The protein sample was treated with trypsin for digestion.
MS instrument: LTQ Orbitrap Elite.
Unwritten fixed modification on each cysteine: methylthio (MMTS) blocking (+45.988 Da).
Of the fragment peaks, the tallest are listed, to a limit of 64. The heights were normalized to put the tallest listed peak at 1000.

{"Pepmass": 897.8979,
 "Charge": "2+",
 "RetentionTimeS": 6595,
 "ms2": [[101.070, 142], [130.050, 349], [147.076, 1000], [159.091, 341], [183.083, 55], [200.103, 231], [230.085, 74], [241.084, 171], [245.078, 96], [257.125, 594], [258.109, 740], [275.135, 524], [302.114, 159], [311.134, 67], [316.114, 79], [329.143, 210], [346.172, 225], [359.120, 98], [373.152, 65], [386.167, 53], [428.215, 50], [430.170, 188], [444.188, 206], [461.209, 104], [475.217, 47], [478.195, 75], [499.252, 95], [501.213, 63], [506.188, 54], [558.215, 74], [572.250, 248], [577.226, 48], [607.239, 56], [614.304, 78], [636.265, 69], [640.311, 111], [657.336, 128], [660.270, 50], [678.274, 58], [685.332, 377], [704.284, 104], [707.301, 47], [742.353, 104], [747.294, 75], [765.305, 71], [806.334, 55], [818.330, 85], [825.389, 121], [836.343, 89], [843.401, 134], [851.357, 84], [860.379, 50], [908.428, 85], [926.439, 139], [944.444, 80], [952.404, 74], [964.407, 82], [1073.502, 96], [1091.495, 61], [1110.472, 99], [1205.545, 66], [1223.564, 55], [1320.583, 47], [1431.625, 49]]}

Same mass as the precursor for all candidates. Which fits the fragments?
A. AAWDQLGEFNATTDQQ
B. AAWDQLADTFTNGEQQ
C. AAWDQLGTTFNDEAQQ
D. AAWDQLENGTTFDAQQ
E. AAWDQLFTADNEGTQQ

Answer: C (AAWDQLGTTFNDEAQQ). The counts of b and y ions that match are 8 for A, 7 for B, 17 for C, 8 for D and 7 for E.

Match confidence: 99%
Fragment assignments:
101.07,imm. Q
130.05,y1-NH3
147.08,y1
159.09,imm. W
200.10,int. AQ
245.08,int. DE
257.13,y2-H2O
258.11,y2-NH3
275.14,y2
302.11,int. WD
316.11,int. DEA
329.14,y3-NH3
346.17,y3
359.12,int. NDE
373.15,int. AWD
430.17,int. WDQ
444.19,b4
475.22,y4
478.20,int. TFND
501.21,int. AWDQ
506.19,int. FNDE
572.25,b5
657.34,a6
685.33,b6
704.28,y6
742.35,b7
825.39,b8-H2O
843.40,b8
851.36,y7
926.44,b9-H2O
944.44,b9
952.40,y8
1073.50,b10-H2O
1110.47,y10
1205.55,b11
1223.56,y11
1320.58,b12
1431.63,b13-H2O